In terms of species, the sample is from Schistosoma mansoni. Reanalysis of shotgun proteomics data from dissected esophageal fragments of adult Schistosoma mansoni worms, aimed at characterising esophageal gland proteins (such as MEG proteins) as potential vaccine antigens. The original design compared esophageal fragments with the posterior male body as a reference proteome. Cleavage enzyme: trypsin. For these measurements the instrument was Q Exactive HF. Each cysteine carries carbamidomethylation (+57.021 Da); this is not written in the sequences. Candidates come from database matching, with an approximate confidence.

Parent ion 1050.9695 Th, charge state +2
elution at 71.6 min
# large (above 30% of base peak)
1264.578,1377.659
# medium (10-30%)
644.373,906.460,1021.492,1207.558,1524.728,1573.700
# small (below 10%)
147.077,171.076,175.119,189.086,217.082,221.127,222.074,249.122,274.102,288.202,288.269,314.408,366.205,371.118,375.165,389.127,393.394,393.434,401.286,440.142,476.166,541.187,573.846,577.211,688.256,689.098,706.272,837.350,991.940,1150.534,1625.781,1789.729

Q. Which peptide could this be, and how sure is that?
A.
1. STN[+0.9840]GDTFLGGEDFDNELLR - 95%

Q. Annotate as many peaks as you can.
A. 171.076 (b2-18), 175.119 (y1), 189.086 (b2), 217.082 (internal-TN[+0.9840]), 221.127 (internal-TF-28), 249.122 (internal-TF), 274.102 (internal-TN[+0.9840]G), 288.202 (y2), 389.127 (internal-TN[+0.9840]GD), 401.286 (y3), 476.166 (b5), 577.211 (b6), 644.373 (y5), 706.272 (b7-18), 906.460 (y7), 1021.492 (y8), 1150.534 (y9), 1207.558 (y10), 1264.578 (y11), 1377.659 (y12), 1524.728 (y13), 1625.781 (y14)

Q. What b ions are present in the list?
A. b2, b5 and b6.

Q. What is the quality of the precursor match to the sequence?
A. From the calculated m/z, 1050.9715, an error of -1.9 ppm follows.

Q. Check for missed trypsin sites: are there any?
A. Missed cleavages: none.

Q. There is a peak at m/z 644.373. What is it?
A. m/z 644.373 is assigned as y5, that is, the last 5 residues (NELLR), charge 1+.